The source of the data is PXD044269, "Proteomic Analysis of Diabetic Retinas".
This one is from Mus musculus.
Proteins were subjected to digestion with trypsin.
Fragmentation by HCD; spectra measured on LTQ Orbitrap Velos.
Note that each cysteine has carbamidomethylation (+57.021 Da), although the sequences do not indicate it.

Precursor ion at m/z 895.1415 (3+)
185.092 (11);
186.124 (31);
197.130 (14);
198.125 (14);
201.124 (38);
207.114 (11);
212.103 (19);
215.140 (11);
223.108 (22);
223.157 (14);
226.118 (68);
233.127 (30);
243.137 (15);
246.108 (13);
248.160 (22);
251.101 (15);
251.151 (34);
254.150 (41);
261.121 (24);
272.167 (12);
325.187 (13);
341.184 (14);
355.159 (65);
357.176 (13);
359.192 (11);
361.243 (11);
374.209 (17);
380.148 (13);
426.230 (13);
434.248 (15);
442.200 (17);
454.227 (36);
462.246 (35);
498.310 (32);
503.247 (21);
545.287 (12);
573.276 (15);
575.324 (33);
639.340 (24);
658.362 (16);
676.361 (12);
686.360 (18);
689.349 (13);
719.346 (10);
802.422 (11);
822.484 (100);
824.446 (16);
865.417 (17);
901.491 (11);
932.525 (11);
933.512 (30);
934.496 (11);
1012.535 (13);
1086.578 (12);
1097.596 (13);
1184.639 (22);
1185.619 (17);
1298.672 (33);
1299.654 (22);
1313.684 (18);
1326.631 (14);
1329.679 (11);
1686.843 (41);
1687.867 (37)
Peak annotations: 201.124 (b2) | 246.108 (int SAS) | 248.160 (y2) | 254.150 (b3-H2O) | 325.187 (int PNL) | 341.184 (b4-H2O) | 355.159 (int PQE) | 357.176 (int QEV) | 359.192 (b4) | 361.243 (y3) | 374.209 (int PYL) | 454.227 (int PQEV) | 462.246 (int PNLH) | 498.310 (y4) | 503.247 (int PYLE) | 639.340 (int PQEVGK) | 822.484 (y7) | 932.525 (y8-H2O) | 933.512 (y8-NH3) | 1097.596 (y9) | 1184.639 (y10) | 1313.684 (y11)
Interpretation: LSASPQEVGKPYLESFQPNLHITK, probability 0.90
Elemental formula: C122H191N31O37
Error: +0.4 ppm
Intensity explained: 43%
Backbone bonds with an ion: 9 of 23
Protein match: Reticulon-4 (Rtn4, Q99P72)
Protein positions: 765-788
Taxon: Mus musculus
Precursor neutral mass: 2682.403 Da
Residues the ladder does not order: L1-S2, A3-S4, P5-L13, F16-Q17, P18-L20, T23-K24